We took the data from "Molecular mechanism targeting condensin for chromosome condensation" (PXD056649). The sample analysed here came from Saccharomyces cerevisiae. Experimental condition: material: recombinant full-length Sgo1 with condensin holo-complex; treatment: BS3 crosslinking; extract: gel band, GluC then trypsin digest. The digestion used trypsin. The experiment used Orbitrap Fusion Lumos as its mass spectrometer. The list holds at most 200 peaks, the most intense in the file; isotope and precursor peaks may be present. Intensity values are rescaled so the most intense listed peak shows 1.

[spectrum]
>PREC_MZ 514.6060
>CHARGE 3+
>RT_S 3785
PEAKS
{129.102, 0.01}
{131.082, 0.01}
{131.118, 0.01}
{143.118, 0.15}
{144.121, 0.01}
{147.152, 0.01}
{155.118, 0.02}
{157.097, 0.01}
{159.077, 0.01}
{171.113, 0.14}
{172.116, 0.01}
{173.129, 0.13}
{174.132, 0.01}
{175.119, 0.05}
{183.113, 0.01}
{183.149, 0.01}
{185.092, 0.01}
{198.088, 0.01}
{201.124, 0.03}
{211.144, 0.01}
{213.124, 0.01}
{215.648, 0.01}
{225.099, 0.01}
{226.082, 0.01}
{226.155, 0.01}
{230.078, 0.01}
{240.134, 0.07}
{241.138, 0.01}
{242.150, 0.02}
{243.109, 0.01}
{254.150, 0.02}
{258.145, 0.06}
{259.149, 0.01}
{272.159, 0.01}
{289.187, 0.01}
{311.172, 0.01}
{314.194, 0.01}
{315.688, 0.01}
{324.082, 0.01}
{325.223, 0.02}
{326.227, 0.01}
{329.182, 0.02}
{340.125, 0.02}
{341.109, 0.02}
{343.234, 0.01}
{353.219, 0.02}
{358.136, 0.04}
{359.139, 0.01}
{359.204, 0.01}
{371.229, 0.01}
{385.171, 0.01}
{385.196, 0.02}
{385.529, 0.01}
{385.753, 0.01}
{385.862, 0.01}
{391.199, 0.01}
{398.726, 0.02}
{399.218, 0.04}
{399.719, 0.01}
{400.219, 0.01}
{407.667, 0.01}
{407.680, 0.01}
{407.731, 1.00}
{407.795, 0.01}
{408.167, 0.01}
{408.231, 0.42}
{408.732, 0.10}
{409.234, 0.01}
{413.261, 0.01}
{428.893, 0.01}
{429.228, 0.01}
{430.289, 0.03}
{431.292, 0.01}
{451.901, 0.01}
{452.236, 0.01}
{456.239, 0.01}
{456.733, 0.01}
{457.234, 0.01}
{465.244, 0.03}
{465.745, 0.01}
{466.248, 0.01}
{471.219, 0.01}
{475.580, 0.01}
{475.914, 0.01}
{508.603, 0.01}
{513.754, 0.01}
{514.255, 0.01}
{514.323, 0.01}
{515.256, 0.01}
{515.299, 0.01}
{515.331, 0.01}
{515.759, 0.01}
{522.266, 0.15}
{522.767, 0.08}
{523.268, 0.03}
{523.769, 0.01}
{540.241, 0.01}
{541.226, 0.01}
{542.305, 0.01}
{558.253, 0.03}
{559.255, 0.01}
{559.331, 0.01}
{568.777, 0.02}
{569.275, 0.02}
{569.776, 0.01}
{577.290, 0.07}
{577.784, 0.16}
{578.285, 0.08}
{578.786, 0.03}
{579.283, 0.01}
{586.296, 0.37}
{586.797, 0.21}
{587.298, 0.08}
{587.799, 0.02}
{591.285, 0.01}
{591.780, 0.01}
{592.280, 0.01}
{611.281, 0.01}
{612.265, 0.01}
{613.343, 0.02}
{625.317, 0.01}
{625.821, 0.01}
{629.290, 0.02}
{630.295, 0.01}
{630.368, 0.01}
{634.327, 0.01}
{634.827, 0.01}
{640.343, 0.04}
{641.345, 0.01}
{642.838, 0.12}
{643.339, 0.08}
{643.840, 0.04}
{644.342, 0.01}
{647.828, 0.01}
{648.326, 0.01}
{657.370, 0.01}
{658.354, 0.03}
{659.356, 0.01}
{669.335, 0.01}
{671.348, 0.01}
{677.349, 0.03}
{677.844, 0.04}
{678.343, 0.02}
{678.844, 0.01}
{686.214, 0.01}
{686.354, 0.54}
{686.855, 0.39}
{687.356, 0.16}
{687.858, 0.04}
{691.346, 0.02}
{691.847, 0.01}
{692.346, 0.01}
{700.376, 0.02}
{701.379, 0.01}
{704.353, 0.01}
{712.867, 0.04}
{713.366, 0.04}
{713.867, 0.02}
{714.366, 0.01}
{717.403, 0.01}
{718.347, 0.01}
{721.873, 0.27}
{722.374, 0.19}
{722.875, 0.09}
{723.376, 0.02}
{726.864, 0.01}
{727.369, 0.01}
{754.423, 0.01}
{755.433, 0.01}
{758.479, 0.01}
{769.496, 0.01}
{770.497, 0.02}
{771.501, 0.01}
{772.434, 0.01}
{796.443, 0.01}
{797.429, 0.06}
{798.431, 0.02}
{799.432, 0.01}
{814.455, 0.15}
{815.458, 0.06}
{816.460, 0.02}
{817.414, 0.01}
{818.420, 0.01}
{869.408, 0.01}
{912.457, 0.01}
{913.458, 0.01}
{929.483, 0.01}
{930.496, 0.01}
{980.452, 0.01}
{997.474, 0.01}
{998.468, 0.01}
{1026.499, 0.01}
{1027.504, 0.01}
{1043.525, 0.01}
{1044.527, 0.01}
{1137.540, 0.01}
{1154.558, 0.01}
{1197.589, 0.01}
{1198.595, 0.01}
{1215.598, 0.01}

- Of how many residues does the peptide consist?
  It contains 14 residues.

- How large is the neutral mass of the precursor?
  In daltons, 1540.796, from (m/z − 1.00728) × 3.

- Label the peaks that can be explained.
  175.119 y1, 430.289 y3, 215.648 y3^2, 559.331 y4, 630.368 y5, 315.688 y5^2, 717.403 y6, 359.204 y6^2, 814.455 y7, 407.731 y7^2, 929.483 y8, 465.244 y8^2, 1043.525 y9, 522.266 y9^2, 586.296 y10^2, 642.838 y11^2, 428.893 y11^3, 686.354 y12^2, 721.873 y13^2, 171.113 b2, 258.145 b3, 371.229 b4, 314.194 y2-NH3, 413.261 y3-NH3, 542.305 y4-NH3, 613.343 y5-NH3, 700.376 y6-NH3, 796.443 y7-H2O, 797.429 y7-NH3, 398.726 y7-H2O^2, 399.218 y7-NH3^2, 456.239 y8-H2O^2, 456.733 y8-NH3^2, 1026.499 y9-NH3, 1154.558 y10-NH3, 577.290 y10-H2O^2, 577.784 y10-NH3^2, 634.327 y11-NH3^2, 677.349 y12-H2O^2, 677.844 y12-NH3^2, 712.867 y13-H2O^2, 713.366 y13-NH3^2, 240.134 b3-H2O, 353.219 b4-H2O, 143.118 a2, 343.234 a4, 508.603 prec-H2O^3, 131.082 internal AS-CO, 157.097 internal PS-CO, 159.077 internal AS, 173.129 internal SI-CO, 183.113 internal SI-H2O, 185.092 internal PS, 201.124 internal SI, 230.078 internal ND, 242.150 internal IQ, 243.109 internal QN, 254.150 internal ASI-H2O, 272.159 internal ASI, 311.172 internal SIQ-H2O, 329.182 internal SIQ, 358.136 internal QND, 385.171 internal PSAE, 400.219 internal ASIQ, 471.219 internal IQND, 640.343 internal PSAEVR, 144.121 a2 13C, 172.116 b2 13C, 174.132 internal SI-CO 13C, 241.138 b3-H2O 13C, 259.149 b3 13C, 359.139 internal QND 13C, 399.719 y7-NH3^2 13C, 408.231 y7^2 13C, 408.732 y7^2 13C2, 409.234 y7^2 13C3, 429.228 y11^3 13C, 431.292 y3 13C, 457.234 y8-NH3^2 13C, 465.745 y8^2 13C, 466.248 y8^2 13C2, 522.767 y9^2 13C, 523.268 y9^2 13C2, 523.769 y9^2 13C3, 578.285 y10-NH3^2 13C, 578.786 y10-NH3^2 13C2, 579.283 y10-NH3^2 13C3, 586.797 y10^2 13C, 587.298 y10^2 13C2, 587.799 y10^2 13C3, 634.827 y11-NH3^2 13C, 641.345 internal PSAEVR 13C, 643.339 y11^2 13C, 643.840 y11^2 13C2, 644.342 y11^2 13C3, 678.343 y12-NH3^2 13C, 678.844 y12-NH3^2 13C2, 686.855 y12^2 13C, 687.356 y12^2 13C2, 687.858 y12^2 13C3, 701.379 y6-NH3 13C, 713.867 y13-NH3^2 13C, 714.366 y13-NH3^2 13C2, 722.374 y13^2 13C, 722.875 y13^2 13C2, 723.376 y13^2 13C3, 798.431 y7-NH3 13C, 799.432 y7-NH3 13C2, 815.458 y7 13C, 816.460 y7 13C2, 1027.504 y9-NH3 13C, 1044.527 y9 13C

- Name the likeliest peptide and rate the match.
  1. VASIQNDPSAEVRR | 99%